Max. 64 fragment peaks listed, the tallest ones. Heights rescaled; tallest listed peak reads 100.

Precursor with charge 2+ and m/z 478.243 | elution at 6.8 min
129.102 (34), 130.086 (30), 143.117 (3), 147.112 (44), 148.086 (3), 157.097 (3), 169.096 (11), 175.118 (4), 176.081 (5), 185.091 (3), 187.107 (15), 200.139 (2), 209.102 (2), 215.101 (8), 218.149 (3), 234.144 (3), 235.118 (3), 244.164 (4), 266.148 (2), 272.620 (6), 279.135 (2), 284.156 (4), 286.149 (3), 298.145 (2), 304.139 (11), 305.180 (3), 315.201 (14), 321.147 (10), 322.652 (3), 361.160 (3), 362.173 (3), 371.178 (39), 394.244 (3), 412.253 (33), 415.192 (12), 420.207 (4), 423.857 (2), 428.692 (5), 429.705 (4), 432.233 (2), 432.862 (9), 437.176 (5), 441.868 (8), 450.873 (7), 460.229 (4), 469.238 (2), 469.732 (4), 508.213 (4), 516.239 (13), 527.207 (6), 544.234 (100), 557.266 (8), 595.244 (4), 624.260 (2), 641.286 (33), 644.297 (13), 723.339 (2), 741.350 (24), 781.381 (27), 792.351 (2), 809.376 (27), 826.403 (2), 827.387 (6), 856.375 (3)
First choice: REEEPPAK (confidence 0.99)
Modifications: none | Calculated mass: 954.4771 Da | Explained intensity: 64% | Bonds covered: 6 of 7 | Measured neutral mass: 954.471 Da
Labelled peaks: 129.102 y1-H2O, 130.086 y1-NH3, 147.112 y1, 169.096 internal PA, 200.139 y2-H2O, 218.149 y2, 266.148 internal PPA, 272.620 b4^2, 286.149 b2, 315.201 y3, 321.147 b5^2, 361.160 b6-NH3^2, 394.244 y4-H2O, 412.253 y4, 415.192 b3, 469.238 p-H2O^2, 469.732 p-NH3^2, 516.239 a4, 527.207 b4-NH3, 544.234 b4, 624.260 b5-NH3, 641.286 b5, 781.381 a7, 792.351 b7-NH3, 809.376 b7

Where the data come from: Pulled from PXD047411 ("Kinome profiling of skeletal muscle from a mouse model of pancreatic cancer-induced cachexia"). Sample: Mus musculus. Conditions of this sample: strain: C57BL/6J; material: quadriceps muscle; extract: multiplexed kinase inhibitor bead enrichment. For digestion, trypsin was used. Mass spectrometer Q Exactive HF, fragmentation HCD.